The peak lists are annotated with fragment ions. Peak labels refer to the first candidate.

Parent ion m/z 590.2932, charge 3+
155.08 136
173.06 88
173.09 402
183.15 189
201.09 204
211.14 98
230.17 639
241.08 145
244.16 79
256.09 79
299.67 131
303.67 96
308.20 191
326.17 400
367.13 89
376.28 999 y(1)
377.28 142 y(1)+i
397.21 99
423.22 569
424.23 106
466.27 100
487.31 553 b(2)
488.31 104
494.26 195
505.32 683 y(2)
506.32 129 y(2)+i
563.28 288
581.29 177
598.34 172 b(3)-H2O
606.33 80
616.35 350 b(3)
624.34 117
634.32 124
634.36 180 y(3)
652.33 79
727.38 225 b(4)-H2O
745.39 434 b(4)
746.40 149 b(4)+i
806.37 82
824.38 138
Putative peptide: [+229.1629]-Q[+0.9840]QQ[+0.9840]Q[+0.9840]QDFEEK[+229.1629]
Match probability: 0.45
Other possibilities: [+229.1629]-QQ[+0.9840]Q[+0.9840]Q[+0.9840]QDFEEK[+229.1629] [0.35]; [+229.1629]-Q[+0.9840]Q[+0.9840]QQ[+0.9840]QDFEEK[+229.1629] [0.15]

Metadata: This sample is of Mus musculus origin. Fragment m/z values are accurate only to about 0.5.